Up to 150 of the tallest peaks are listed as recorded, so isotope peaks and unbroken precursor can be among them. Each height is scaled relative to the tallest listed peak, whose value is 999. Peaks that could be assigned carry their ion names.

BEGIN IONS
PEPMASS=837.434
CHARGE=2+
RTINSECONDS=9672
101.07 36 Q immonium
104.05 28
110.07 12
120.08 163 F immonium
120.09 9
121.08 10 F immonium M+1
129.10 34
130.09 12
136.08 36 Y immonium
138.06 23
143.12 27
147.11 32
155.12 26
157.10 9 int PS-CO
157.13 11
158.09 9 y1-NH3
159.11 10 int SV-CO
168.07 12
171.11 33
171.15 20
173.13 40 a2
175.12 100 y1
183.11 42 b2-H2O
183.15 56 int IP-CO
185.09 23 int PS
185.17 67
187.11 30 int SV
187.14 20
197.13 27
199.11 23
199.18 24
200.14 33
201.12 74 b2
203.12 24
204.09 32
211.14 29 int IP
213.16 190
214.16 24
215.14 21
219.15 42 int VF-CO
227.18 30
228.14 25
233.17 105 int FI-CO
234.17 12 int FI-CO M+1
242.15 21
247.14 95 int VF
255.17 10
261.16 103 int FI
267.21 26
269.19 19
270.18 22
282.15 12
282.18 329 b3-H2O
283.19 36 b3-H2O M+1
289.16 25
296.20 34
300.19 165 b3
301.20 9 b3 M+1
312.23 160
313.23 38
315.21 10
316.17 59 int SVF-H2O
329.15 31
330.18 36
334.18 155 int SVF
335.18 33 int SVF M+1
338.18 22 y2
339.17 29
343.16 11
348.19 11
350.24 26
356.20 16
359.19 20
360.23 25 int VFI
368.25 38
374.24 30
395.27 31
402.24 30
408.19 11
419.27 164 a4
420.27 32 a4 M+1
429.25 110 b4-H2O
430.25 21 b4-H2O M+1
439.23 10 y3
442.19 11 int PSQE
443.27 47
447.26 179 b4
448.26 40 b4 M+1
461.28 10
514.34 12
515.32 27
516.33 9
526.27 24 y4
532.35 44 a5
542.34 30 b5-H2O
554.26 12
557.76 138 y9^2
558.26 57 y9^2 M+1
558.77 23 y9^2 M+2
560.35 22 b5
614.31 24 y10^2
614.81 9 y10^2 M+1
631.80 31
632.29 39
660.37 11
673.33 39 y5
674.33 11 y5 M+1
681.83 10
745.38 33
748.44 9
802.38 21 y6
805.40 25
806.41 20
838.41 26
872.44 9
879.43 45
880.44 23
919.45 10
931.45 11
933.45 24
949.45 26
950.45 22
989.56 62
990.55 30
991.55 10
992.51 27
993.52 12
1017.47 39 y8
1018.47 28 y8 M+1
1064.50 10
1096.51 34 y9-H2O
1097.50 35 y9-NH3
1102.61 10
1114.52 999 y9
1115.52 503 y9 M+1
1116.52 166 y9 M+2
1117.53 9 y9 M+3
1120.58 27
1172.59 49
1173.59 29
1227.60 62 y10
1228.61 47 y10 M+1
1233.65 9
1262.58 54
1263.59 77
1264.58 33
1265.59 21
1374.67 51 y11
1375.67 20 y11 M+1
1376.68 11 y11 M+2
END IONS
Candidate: LSVFIPSQEFSTYR
ID confidence: confident, 99%
Formula: C78H116N18O23
Monoisotopic mass: 1672.8461 Da
Explained intensity: 66%
Bonds covered: 11 of 13
From protein: Mitochondrial adenyl nucleotide antiporter SLC25A25 (SLC25A25, Q6KCM7)
Residues: 36-49
Species: Homo sapiens
Neutral mass: 1672.853 Da

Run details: Taxon: Homo sapiens. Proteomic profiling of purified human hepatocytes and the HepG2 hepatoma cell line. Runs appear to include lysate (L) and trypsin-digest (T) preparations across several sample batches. Sample conditions: method: Q Exactive, LC-MS/MS. Cleavage enzyme: trypsin. Ion dissociation was performed by HCD.